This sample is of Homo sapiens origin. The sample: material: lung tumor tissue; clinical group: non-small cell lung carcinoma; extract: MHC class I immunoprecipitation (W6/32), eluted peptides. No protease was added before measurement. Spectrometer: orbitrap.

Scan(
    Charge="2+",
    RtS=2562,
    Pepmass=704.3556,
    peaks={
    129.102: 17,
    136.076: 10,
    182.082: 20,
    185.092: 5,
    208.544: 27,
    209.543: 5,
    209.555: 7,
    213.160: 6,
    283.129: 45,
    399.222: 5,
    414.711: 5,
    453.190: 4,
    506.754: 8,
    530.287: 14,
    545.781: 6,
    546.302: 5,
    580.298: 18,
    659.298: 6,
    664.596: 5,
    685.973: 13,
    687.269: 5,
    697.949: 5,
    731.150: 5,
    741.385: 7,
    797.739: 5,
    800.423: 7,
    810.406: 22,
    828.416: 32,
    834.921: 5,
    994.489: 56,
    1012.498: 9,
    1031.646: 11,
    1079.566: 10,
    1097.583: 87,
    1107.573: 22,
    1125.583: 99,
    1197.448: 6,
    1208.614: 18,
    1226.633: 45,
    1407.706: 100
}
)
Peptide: KRMNPNSPSITY
Estimated confidence: high, 99%
Alternatives: none
PTMs: none; Chemical formula: C60H98N18O19S; Theoretical neutral mass: 1406.6976 Da; Error: -0.7 ppm; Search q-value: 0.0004; Protein match: Enhancer of rudimentary homolog (ERH, P84090); Observed mass: 1406.697 Da; Order not shown by the fragments: K1-N4, P5-N6, P8-S9
Matched peaks: y1 182.08, y2 283.13, y5 580.30, b4 530.29, b6 741.39, b7 828.42, b7^2 414.71, b9 1012.50, b9^2 506.75, b10 1125.58, b11 1226.63, b3-NH3 399.22, b7-H2O 810.41, b9-H2O 994.49, b10-H2O 1107.57, b11-H2O 1208.61, a7 800.42, a10 1097.58, p 1407.71, internal SP 185.09, Imm-Y 136.08